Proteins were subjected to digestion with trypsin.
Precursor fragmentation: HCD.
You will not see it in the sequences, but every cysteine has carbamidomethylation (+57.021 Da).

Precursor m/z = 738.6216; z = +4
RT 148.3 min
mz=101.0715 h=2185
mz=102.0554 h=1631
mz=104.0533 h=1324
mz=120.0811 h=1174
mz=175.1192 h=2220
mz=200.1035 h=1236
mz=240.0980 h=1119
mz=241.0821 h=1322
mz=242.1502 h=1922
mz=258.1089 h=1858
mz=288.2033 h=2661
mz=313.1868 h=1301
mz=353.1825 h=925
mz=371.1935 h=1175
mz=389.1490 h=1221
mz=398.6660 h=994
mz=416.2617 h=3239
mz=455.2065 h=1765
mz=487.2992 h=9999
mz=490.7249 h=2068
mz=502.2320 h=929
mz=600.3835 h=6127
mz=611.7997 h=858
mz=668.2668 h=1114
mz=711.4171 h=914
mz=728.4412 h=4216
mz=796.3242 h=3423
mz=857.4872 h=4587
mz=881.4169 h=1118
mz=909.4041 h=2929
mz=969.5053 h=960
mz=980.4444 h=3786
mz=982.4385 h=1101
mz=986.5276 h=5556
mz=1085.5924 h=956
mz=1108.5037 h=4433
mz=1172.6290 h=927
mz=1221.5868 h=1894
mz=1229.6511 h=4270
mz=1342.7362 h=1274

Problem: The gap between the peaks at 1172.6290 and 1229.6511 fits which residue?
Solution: The interval measures 57.0221 and matches glycine (G), residue mass 57.0215.

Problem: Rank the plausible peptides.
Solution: GRYCMQLAQIQEMIGSVEEQLAQLR - confident, 99%

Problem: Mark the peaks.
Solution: 175.12 -> y1, 288.20 -> y2, 416.26 -> y3, 487.30 -> y4, 600.38 -> y5, 728.44 -> y6, 857.49 -> y7, 986.53 -> y8, 1085.59 -> y9, 1172.63 -> y10, 1229.65 -> y11, 1342.74 -> y12, 668.27 -> b5, 796.32 -> b6, 398.67 -> b6++, 909.40 -> b7, 455.21 -> b7++, 980.44 -> b8, 490.72 -> b8++, 1108.50 -> b9, 1221.59 -> b10, 711.42 -> y6-NH3, 969.51 -> y8-NH3, 881.42 -> b15-H2O++, 200.10 -> int(AQ), 240.10 -> int(QE-H2O), 242.15 -> int(QL), 258.11 -> int(QE), 313.19 -> int(QLA), 353.18 -> int(IQE-H2O), 371.19 -> int(IQE), 389.15 -> int(QEM), 502.23 -> int(IQEM), 101.07 -> Q immonium, 102.06 -> E immonium, 104.05 -> M immonium